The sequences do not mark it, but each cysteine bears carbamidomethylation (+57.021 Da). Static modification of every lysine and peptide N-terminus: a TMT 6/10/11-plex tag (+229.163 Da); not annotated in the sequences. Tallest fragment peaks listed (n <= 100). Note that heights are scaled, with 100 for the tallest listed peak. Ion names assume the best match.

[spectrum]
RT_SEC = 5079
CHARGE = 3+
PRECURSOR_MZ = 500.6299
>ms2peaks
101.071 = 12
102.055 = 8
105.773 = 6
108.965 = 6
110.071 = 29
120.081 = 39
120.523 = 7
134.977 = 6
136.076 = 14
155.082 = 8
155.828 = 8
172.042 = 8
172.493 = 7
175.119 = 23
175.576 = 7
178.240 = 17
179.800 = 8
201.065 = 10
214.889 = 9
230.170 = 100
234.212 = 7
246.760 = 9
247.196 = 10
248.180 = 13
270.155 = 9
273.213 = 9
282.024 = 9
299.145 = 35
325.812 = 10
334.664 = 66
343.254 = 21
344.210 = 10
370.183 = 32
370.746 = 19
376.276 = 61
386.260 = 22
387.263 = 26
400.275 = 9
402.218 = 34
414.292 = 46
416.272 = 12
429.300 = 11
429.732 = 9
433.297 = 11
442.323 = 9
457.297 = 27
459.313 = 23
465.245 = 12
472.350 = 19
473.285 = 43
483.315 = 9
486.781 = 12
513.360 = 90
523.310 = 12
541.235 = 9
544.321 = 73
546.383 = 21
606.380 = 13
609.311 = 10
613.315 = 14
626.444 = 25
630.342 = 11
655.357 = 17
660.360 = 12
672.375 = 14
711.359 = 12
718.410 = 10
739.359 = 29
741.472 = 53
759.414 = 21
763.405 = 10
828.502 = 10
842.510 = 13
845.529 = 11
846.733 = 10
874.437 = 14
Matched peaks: y1 +R at 175.119; y4 +GQI at 473.285; y5 +A at 544.321; y6 +Q at 672.375; y7 +S at 759.414; y8 +D at 874.437; b1 +L at 343.254; b2 +A at 414.292; b3 +V at 513.360; b4 +L at 626.444; b5 +D at 741.472; b6 +S at 828.502; y6-NH3 at 655.357; imm Q at 101.071; intact tag at 230.170
Candidates, best first:
  LAVLDSQAGQIR | 0.99
Formula: C62[13C]4H115N18[15N]O20; Monoisotopic mass: 1498.8670 Da; Precursor error: +0.6 ppm; Bond coverage: 9 of 11; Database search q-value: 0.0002; Taxon: Felis catus; Precursor neutral mass: 1498.868 Da; Order not fixed by the main ion series: G9-I11

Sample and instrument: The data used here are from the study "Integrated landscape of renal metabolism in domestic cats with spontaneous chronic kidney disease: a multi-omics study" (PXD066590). Derived from Felis catus. Cleaved with trypsin. MS/MS acquired on Orbitrap Fusion Lumos.